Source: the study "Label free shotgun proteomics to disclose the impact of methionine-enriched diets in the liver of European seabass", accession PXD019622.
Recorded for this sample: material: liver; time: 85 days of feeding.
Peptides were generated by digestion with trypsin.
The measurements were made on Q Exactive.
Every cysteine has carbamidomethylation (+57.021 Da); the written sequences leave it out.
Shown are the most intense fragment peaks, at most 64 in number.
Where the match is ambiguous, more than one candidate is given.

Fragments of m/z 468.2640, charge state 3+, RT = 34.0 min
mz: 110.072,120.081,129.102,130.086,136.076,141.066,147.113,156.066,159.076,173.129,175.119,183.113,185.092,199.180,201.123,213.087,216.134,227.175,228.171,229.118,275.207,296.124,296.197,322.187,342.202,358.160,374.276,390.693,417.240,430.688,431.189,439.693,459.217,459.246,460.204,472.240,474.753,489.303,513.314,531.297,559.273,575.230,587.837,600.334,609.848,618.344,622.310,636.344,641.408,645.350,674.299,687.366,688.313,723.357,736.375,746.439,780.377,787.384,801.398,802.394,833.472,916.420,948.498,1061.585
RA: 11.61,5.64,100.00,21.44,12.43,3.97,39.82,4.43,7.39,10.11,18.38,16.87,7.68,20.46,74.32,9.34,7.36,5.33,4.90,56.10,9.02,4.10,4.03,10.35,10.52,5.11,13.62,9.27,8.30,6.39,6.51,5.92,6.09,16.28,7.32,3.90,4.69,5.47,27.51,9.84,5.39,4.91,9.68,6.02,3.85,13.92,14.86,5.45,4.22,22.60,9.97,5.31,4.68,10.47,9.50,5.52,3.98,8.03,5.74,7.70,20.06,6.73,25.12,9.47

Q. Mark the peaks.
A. y1-H2O at 129.102, y1-NH3 at 130.086, y1 at 147.113, int LL-CO at 199.180, a2 at 201.123, int SK at 216.134, int LL at 227.175, int VK at 228.171, b2 at 229.118, y2 at 275.207, b3 at 342.202, y3 at 374.276, y7++ at 417.240, int DSKE at 460.204, int KEDV at 472.240, y8++ at 474.753, y4 at 489.303, y9++ at 531.297, y10++ at 587.837, y5-H2O at 600.334, y5 at 618.344, y11-H2O++ at 636.344, y11++ at 645.350, y6 at 746.439, y7 at 833.472, y8 at 948.498, y9 at 1061.585

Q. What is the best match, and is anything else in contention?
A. {"IDLLDSKEDVKK": 0.99}

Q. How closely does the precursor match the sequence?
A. Calculated m/z 468.2644 implies an error of -1.0 ppm.

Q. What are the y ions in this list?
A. y1, y2, y3, y4, y5, y6, y7, y8, y9, y10 and y11.

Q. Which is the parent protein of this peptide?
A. Tyrosine--tRNA ligase (yars1, A0A8C4F954), residues 232 to 243.

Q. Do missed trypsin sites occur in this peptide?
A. It contains 2, located after K7 and K11.